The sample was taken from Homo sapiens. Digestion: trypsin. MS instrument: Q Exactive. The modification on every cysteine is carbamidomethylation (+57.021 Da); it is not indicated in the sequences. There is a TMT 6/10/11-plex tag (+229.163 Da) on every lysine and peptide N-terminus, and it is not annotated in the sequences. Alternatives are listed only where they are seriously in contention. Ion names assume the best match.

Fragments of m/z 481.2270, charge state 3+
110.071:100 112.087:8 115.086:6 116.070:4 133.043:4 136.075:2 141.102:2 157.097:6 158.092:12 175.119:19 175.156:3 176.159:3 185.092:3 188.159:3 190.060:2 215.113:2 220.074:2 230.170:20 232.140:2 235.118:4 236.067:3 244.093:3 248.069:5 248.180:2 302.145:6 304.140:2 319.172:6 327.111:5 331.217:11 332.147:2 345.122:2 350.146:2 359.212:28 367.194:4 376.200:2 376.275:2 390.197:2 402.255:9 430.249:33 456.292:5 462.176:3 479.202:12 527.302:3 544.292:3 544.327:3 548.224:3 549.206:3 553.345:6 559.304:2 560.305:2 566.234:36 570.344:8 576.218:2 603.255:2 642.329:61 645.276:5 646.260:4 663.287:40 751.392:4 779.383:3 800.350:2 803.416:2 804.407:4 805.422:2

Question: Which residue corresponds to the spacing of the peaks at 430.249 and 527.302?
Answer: The step is 97.053; proline (P) has residue mass 97.053 and matches it.

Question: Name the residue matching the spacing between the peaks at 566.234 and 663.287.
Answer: The two peaks differ by 97.053; this matches proline (P), residue mass 97.053.

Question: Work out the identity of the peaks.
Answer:
mz,ion
175.119,y1 +R
232.140,y2 +G
319.172,y3 +S
479.202,y4 +C
566.234,y5 +S
663.287,y6 +P
332.147,y6²⁺
800.350,y7 +H
359.212,b1 +E
430.249,b2 +A
527.302,b3 +P
642.329,b4 +D
779.383,b5 +H
390.197,b5²⁺
158.092,y1-NH3
215.113,y2-NH3
302.145,y3-NH3
462.176,y4-NH3
548.224,y5-H2O
549.206,y5-NH3
645.276,y6-H2O
646.260,y6-NH3
331.217,a1
402.255,a2
751.392,a5
157.097,int(PS-CO)
185.092,int(PS)
220.074,int(SC-CO)
235.118,int(HP)
248.069,int(SC)
327.111,int(PSC-H2O)
345.122,int(PSC)
350.146,int(PDH)
110.071,imm. H
112.087,imm. R-NH3
133.043,imm. C(cam)
230.170,whole tag

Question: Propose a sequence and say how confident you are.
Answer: EAPDHPSCSGR (prob. 99%)

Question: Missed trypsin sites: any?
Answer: No missed sites.